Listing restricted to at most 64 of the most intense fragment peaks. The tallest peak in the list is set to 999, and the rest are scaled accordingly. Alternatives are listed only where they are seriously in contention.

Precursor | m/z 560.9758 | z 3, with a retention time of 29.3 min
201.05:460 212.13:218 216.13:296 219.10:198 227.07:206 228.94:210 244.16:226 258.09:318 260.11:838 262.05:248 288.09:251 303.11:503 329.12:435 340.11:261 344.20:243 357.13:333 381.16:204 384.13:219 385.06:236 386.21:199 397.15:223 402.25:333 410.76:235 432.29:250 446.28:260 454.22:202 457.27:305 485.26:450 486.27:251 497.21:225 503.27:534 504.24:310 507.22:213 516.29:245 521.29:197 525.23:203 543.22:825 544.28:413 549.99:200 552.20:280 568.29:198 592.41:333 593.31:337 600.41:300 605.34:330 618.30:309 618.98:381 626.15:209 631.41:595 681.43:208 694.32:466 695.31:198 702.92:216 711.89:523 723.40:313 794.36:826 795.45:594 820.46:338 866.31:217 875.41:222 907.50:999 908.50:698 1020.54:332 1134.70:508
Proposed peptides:
  MKWTNLLYKAEGVK, near certain
PTMs: none
Formula: C78H125N19O20S
Theoretical neutral mass: 1679.9069 Da
Intensity explained: 35%
Annotated peaks: 303.11 y3 | 432.29 y4 | 503.27 y5 | 631.41 y6 | 794.36 y7 | 907.50 y8 | 454.22 y8²⁺ | 1020.54 y9 | 1134.70 y10 | 568.29 y10²⁺ | 618.30 y11²⁺ | 711.89 y12²⁺ | 260.11 b2 | 446.28 b3 | 908.50 y8 iso1

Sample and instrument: Sample from Homo sapiens. Experimental condition: strain: HEK293A; material: cells; genotype: co-transfected NTD-RRP1B and CTD-PP1g split TurboID; treatment: biotin labeling; time: 4 h biotin labeling; extract: streptavidin affinity purification, on-bead digestion. The protease used was trypsin. Acquisition details: instrument LTQ Orbitrap, fragmentation HCD. MS2 resolution: low (0.5 m/z tolerance).